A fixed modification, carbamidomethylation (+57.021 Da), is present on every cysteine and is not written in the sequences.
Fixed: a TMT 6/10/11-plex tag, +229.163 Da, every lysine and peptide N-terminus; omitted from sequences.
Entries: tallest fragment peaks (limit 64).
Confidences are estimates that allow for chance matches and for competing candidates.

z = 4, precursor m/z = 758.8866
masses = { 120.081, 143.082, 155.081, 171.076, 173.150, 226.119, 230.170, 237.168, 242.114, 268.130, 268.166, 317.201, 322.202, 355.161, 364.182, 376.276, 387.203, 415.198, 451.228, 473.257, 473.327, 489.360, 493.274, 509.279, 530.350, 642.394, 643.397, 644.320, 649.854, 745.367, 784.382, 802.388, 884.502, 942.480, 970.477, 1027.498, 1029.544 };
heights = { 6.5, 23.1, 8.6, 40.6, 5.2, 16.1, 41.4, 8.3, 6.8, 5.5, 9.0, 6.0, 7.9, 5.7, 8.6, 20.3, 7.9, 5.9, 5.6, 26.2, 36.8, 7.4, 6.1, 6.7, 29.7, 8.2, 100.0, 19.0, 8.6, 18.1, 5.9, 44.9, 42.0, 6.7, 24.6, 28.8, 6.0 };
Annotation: 376.276 -> y1, 473.327 -> y2, 237.168 -> y2 2+, 530.350 -> y3, 643.397 -> y4, 322.202 -> y4 2+, 884.502 -> y7, 649.854 -> y11 2+, 473.257 -> b3, 644.320 -> b5, 745.367 -> b6, 802.388 -> b7, 970.477 -> b9, 1027.498 -> b10, 784.382 -> b7-H2O, 942.480 -> a9, 143.082 -> internal-P(ox)G-CO, 155.081 -> internal-GP, 171.076 -> internal-P(ox)G, 226.119 -> internal-GPA, 242.114 -> internal-P(ox)GA, 268.130 -> internal-GPP(ox), 268.166 -> internal-GPL, 355.161 -> internal-P(ox)GAP(ox), 415.198 -> internal-PP(ox)GF, 451.228 -> internal-PAGPAG, 493.274 -> internal-PAGPLG, 120.081 -> immonium F, 230.170 -> intact tag
Best candidate: GADGNTGPAGPAGPLGSAGPP(ox)GFP(ox)GAP(ox)GPK [35%]

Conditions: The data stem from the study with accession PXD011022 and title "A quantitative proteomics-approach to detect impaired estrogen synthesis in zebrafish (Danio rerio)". Sample from Danio rerio. Recorded for this sample: material: testis; time: 21 days exposure. Enzymatic digestion was performed using trypsin. Spectrometer: Q Exactive.